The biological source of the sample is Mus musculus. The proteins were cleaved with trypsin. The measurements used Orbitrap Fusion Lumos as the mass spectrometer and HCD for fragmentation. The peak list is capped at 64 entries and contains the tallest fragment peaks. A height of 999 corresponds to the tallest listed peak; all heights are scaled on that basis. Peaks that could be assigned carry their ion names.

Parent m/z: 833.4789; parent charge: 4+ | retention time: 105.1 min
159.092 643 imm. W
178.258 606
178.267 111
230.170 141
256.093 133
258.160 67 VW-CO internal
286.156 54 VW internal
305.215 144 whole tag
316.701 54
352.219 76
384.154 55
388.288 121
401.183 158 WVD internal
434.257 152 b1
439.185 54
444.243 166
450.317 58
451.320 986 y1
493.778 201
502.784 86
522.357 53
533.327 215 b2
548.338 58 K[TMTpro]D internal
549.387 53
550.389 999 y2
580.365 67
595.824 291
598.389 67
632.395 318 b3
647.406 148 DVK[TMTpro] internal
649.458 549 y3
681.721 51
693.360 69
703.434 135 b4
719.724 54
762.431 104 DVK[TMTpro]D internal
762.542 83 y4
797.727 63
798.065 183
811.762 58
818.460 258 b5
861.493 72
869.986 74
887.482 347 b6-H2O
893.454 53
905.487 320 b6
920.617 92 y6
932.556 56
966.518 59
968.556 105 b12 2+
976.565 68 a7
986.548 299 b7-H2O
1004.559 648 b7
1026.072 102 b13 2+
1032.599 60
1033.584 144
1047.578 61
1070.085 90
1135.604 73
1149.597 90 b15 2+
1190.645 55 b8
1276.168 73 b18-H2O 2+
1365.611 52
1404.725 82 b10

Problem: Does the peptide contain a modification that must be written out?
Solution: Yes, report a TMTpro tag on the N-terminus, a TMTpro tag on K12, carbamidomethylation on C15 and a TMTpro tag on K22.

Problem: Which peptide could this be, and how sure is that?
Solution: [TMTpro]-EVVADSVWVDVK[TMTpro]DSC[Carbamidomethyl]IGTLVVK[TMTpro] (prob. 99%)

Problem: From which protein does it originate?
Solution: Complement C3 (C3, P01027), residues 545 to 566.

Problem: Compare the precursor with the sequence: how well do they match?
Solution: The calculated m/z equals 833.4754; accordingly, the error equals +4.2 ppm.